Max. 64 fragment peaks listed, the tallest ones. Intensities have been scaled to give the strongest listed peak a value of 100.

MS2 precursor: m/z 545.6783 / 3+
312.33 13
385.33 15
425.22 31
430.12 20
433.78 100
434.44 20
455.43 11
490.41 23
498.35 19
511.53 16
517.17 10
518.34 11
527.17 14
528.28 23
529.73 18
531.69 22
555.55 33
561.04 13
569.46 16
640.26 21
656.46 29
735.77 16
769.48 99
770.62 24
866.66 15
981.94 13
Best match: TLKEVVVPITGPLIR
Confidence: 90%
Mods: none
Explained intensity: 54%
Bonds covered: 3 of 14
Measured neutral mass: 1634.013 Da
Order not shown by the fragments: T1-I9, P12-R15
Fragment annotation: 385.33: y7^2 or b7^2, 433.78: y8^2 or b8^2, 490.41: b9^2, 498.35: y4, 555.55: y5, 569.46: b11^2, 656.46: y6, 769.48: y7 or b7, 866.66: y8 or b8

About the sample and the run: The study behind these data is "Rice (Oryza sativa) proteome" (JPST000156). Sample: Oryza sativa. The protease here was trypsin. Spectra from LTQ Orbitrap. Fragments were measured at unit resolution, so match them within 0.5 m/z.